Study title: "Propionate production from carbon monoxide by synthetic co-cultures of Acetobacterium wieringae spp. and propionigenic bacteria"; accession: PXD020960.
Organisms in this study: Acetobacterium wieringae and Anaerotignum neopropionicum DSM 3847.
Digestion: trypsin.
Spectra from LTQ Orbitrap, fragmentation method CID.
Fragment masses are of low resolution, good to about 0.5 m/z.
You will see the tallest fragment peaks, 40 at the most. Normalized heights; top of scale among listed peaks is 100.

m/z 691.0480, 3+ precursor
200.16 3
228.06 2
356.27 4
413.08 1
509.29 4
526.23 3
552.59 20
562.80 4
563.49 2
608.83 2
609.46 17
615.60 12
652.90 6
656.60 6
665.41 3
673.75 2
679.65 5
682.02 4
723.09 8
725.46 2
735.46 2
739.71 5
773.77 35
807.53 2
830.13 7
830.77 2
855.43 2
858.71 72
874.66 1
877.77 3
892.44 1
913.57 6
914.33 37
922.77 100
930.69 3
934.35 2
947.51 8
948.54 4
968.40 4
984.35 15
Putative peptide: NIQGITDLIRPDISFVNR
Probability correct: 99%
Could also be: nothing close
Calculated mass: 2070.1222 Da; Error: -0.0 ppm; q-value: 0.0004
Ion assignments: 200.16 = a2; 228.06 = b2; 356.27 = b3; 509.29 = b5-NH3; 526.23 = b5; 552.59 = y9++; 562.80 = b10++; 615.60 = y16+++; 665.41 = y11++; 723.09 = y12++; 735.46 = y6; 773.77 = y13++; 830.13 = y14++; 855.43 = b8; 858.71 = y15++; 913.57 = y16-H2O++; 922.77 = y16++; 947.51 = y8; 948.54 = y8 iso1; 968.40 = b9